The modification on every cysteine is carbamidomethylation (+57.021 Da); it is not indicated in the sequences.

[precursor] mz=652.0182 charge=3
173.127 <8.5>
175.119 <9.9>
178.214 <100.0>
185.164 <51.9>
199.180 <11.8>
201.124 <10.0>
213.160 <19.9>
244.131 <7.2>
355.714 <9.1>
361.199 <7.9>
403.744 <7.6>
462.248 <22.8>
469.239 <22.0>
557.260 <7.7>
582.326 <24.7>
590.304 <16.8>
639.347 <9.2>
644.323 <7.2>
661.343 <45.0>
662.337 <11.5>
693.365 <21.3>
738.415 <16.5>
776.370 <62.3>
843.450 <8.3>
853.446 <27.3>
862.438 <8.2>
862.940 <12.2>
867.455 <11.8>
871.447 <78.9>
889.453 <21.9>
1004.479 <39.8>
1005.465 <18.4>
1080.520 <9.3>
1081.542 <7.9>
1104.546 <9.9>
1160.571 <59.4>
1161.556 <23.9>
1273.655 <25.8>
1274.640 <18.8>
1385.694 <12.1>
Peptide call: VLPEK[+114.0429]LGVDLDAQTWR
Match confidence: 0.99
PTMs: a diglycine remnant of ubiquitin on K5; Calculated monoisotopic mass: 1953.0320 Da; Precursor error: +0.4 ppm; Explained intensity: 61%; Order taken from the database: V1-L2, P3-K5, G7-V8
Marked peaks: y1 = 175.119 | y2 = 361.199 | y3 = 462.248 | y4 = 590.304 | y5 = 661.343 | y6 = 776.370 | y7 = 889.453 | y8 = 1004.479 | y10 = 1160.571 | y11 = 1273.655 | y14(2+) = 871.447 | b2 = 213.160 | y14-H2O(2+) = 862.438 | y14-NH3(2+) = 862.940 | a2 = 185.164 | PEK[+114.0429] internal = 469.239 | LPEK[+114.0429] internal = 582.326 | PEK[+114.0429]LG internal = 639.347 | PEK[+114.0429]LGV internal = 738.415

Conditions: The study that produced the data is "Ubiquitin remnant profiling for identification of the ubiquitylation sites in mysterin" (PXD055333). Sample from Homo sapiens. Sample details: strain: HEK293T; material: cells; genotype: mysterin RING finger and RZ finger mutant (H4014N/H4509A) overexpression; extract: K-ε-GG ubiquitin remnant peptide enrichment. The peptides result from digestion with trypsin. These are HCD spectra acquired on Orbitrap Fusion Lumos.